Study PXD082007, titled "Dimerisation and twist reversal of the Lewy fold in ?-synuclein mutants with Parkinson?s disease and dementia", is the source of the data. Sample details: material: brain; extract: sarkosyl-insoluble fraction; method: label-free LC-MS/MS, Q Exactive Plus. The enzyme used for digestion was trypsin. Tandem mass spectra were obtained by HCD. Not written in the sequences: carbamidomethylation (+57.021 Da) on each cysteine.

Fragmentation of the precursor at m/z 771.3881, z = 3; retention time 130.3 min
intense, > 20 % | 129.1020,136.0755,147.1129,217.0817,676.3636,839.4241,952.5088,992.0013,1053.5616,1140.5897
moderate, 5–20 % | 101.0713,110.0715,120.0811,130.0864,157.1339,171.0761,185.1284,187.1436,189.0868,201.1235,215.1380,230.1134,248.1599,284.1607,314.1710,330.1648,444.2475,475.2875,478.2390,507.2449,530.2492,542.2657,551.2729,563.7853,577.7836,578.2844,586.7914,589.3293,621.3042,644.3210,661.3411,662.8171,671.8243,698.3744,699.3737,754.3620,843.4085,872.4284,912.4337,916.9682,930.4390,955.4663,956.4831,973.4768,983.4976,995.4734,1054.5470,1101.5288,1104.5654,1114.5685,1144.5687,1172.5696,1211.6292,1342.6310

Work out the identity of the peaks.
y7 at 839.4241, y6 at 676.3636, b2 at 217.0817, y18 2+ at 992.0013, y8 at 952.5088, y10 at 1140.5897, immonium Y at 136.0755, y9 at 1053.5616, y1 at 147.1129, y1-H2O at 129.1020, b3 at 330.1648, b8 at 872.4284, b11 2+ at 586.7914, b9 at 973.4768, b10-H2O 2+ at 542.2657, b11 at 1172.5696, y2 at 248.1599, immonium Q at 101.0713, b10 2+ at 551.2729, y5 at 589.3293, y11 at 1211.6292, a2 at 189.0868, b10 at 1101.5288, y18-NH3 2+ at 983.4976, b13-H2O 2+ at 671.8243, int. TQ at 230.1134, b13-H2O at 1342.6310, int. TL at 215.1380, int. TL-CO at 187.1436, b12-H2O 2+ at 621.3042, b9-H2O at 955.4663, y4 at 475.2875, y1-NH3 at 130.0864, b9-H2O 2+ at 478.2390, b11-H2O 2+ isotope at 578.2844, y12-H2O 2+ at 661.3411, int. PSRMAT at 644.3210, b11-H2O 2+ at 577.7836

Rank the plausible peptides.
  TDLPSRMATQASTLYSNNITK - very high, 99%

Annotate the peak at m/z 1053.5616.
At m/z 1053.5616: y9, corresponding to the last 9 residues (TLYSNNITK), charge 1+.

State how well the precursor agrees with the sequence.
Computed m/z 771.3899, giving -2.3 ppm error.

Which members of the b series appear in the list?
b2, b3, b8, b9, b10 and b11.